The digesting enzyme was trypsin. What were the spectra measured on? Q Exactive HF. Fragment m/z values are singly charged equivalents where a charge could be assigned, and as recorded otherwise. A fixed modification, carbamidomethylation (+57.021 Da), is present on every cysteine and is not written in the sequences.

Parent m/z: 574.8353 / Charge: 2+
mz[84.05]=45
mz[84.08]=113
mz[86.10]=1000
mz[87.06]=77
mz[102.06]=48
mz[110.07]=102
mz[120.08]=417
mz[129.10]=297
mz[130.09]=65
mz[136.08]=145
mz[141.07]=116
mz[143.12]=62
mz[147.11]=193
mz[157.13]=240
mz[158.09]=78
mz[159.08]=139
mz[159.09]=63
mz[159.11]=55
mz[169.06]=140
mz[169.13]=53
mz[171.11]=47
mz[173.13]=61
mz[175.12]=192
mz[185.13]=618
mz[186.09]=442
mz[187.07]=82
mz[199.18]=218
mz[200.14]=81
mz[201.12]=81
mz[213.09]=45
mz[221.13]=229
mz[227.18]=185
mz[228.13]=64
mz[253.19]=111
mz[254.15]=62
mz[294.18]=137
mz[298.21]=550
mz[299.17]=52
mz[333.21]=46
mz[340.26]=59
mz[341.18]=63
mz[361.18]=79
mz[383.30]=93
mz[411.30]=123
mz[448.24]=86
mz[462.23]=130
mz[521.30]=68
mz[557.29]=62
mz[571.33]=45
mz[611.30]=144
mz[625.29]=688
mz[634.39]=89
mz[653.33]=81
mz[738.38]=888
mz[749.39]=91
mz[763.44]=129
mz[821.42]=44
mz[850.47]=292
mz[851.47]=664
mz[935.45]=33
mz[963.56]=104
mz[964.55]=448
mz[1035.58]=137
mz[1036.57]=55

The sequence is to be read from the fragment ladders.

The neutral mass of the precursor (m/z 574.8353, 2+) is 1147.656 Da.

Here is the y series, read from the C-terminus and starting from water plus a proton (19.018):
y1 175.12: +156.10 = R
y? 361.18: +186.06 = a gap consistent with W, or A + D, or E + G
y? 462.23: +101.05 = T
y? 625.29: +163.06 = Y
y? 738.38: +113.09 = L/I
y? 851.47: +113.09 = L/I
y? 964.55: +113.08 = L/I
y? 1035.58: +71.03 = A
Beyond the last y ion, up to the whole peptide (MH+): 113.08 = L/I

b ions: N-terminus first, starting mass one proton (1.007):
b2 185.13: +184.12 = a gap consistent with A + L/I
b3 298.21: +113.08 = L/I
b4 411.30: +113.09 = L/I

That gives LALLLYT{186.06}R; these steps do not settle the rest. I and L are not distinguished.

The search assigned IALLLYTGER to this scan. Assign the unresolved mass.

- GE: calculated 186.064, observed 186.06
Whole peptide: calculated 1147.660 Da, measured 1147.656.

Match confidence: 0.99
Fragment annotation:
| m/z | ion |
|---|---|
| 84.05 | immonium E-H2O |
| 86.10 | immonium L/I |
| 102.06 | immonium E |
| 136.08 | immonium Y |
| 141.07 | TG-H2O internal |
| 157.13 | a2 |
| 158.09 | y1-NH3 |
| 159.08 | TG internal |
| 169.06 | GE-H2O internal |
| 175.12 | y1 |
| 185.13 | b2 |
| 187.07 | GE internal |
| 199.18 | LL-CO internal |
| 227.18 | LL internal |
| 298.21 | b3 |
| 340.26 | LLL internal |
| 361.18 | y3 |
| 383.30 | a4 |
| 411.30 | b4 |
| 462.23 | y4 |
| 625.29 | y5 |
| 738.38 | y6 |
| 851.47 | y7 |
| 964.55 | y8 |
| 1035.58 | y9 |